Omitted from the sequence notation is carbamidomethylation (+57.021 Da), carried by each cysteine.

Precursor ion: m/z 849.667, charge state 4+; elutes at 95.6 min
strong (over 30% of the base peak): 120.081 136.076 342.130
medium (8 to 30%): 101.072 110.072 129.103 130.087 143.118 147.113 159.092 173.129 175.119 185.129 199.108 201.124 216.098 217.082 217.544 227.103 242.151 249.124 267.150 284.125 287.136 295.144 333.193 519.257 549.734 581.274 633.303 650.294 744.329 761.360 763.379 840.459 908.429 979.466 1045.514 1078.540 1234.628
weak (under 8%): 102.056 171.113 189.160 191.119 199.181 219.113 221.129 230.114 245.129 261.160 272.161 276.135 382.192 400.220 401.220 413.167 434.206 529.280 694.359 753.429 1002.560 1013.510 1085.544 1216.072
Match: FFSQALSIAPEDPFVM[Oxidation]HEVGVVAFQNGEWK
Match probability: 0.90
Mods: oxidation on M16 | Molecular formula: C158H227N37O45S | Calculated mass: 3394.6332 Da | Intensity explained: 77% | Cleavages seen: 14 of 29 | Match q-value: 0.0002 | Source protein: Cell division cycle protein 16 homolog (CDC16, Q13042) | Species: Homo sapiens | Residues whose order the peaks leave open: S3-A5, S7-A9, P10-D12, P13-V19, G20-V21, G27-E28
Identified fragments: imm. Q (101.072); imm. E (102.056); imm. H (110.072); imm. F (120.081); y1-H2O (129.103); y1-NH3 (130.087); VA-CO internal (143.118); y1 (147.113); imm. W (159.092); VA internal (171.113); LS-CO internal (173.129); AL internal (185.129); AF-CO internal (191.119); PE-CO internal (199.108); LS internal (201.124); SQ internal (216.098); AF internal (219.113); PE internal (227.103); PF internal (245.129); a2 (267.150); ALS internal (272.161); FQ internal (276.135); SQA internal (287.136); b2 (295.144); y2 (333.193); PED internal (342.130); SQAL internal (400.220); APED internal (413.167); FSQA internal (434.206); y4 (519.257); b5 (581.274); y5 (633.303); b6 (694.359); y6-NH3 (744.329); y6 (761.360); b7-H2O (763.379); y7 (908.429); y8 (979.466); y18-CH4SO++ (1013.510); y18++ (1045.514); y9 (1078.540); y21++ (1216.072); y11 (1234.628)

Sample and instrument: The sample is from Homo sapiens. Sample conditions: strain: U2OS; material: cells; treatment: MG132 (proteasome inhibitor); dose: 10 µM; time: 4 h; medium: DMEM with 10% fetal bovine serum; extract: diGly (K-ε-GG) antibody enrichment; fraction: pool P1. The proteins were cleaved with trypsin. Mass spectrometer: Q Exactive. Fragmentation method: HCD.